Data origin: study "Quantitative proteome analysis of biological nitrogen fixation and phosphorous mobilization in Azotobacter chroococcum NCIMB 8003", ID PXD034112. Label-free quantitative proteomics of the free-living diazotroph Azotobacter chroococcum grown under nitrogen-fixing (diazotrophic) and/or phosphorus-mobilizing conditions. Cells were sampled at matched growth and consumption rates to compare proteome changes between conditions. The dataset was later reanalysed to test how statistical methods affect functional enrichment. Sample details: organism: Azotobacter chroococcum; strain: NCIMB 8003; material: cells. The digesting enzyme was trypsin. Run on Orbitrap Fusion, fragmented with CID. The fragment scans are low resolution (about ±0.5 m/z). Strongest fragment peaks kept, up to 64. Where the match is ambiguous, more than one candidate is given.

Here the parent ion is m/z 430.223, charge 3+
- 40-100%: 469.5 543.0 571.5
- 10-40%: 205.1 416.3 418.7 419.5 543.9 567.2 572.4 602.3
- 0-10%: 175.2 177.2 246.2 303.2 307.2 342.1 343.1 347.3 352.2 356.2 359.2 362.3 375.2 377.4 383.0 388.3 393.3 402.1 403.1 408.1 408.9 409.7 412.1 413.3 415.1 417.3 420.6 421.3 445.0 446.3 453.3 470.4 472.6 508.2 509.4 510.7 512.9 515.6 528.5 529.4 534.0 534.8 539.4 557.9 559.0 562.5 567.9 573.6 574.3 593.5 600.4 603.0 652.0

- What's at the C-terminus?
  It is arginine (R).

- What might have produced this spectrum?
  FGFTSLKAM(ox)DR - almost certain

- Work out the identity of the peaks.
  y1	175.2
b2	205.1
b3	352.2
y7 2+	418.7
b4	453.3
y8 2+	469.5
y4	508.2
y9 2+	543.0
y10-H2O 2+	562.5
y10 2+	571.5

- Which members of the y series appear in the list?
  y1, y4, y7, y8, y9 and y10.

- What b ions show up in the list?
  b2, b3 and b4.